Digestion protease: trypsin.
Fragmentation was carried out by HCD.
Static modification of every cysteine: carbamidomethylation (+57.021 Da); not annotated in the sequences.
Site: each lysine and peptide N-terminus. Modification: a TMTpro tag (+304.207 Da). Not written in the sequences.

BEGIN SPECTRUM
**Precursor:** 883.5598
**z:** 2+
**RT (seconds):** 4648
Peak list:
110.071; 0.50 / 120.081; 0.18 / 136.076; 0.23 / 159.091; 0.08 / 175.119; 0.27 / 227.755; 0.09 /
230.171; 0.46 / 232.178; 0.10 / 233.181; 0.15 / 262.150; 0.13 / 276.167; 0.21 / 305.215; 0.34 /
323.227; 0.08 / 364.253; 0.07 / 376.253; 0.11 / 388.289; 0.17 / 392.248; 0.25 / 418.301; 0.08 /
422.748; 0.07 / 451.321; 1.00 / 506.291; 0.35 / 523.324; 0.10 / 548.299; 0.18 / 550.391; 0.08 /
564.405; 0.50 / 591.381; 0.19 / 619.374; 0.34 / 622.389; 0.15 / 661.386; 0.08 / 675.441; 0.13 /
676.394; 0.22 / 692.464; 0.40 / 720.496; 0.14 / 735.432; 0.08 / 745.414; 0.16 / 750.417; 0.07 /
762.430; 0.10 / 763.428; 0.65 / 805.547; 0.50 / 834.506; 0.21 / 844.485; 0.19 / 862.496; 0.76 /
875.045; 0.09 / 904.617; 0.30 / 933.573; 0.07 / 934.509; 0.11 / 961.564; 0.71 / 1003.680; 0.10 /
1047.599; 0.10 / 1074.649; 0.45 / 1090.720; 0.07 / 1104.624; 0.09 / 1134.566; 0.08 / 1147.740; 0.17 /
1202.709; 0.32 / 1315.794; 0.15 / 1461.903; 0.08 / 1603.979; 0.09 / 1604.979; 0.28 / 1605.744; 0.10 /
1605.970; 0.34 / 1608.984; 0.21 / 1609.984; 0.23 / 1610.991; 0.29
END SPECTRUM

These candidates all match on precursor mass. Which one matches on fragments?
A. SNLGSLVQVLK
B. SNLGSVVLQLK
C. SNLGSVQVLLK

Answer: B

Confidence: 99%
Fragment matches:
305.215  whole tag
364.253  a1
392.248  b1
451.321  y1
506.291  b2
564.405  y2
591.381  a3
619.374  b3
675.441  y3-NH3
676.394  b4
692.464  y3
735.432  a5
745.414  b5-H2O
763.428  b5
805.547  y4
834.506  a6
844.485  b6-H2O
862.496  b6
875.045  p-NH3++
904.617  y5
933.573  a7
961.564  b7
1003.680  y6
1074.649  b8
1090.720  y7
1147.740  y8
1202.709  b9
1315.794  b10
Probably co-isolated: QDLTTALGLVK/2 at m/z 884.05, with b2 548.299, y2 550.391, b3 661.386, y4 720.496, b4 762.430, b7 1047.599, b8 1104.624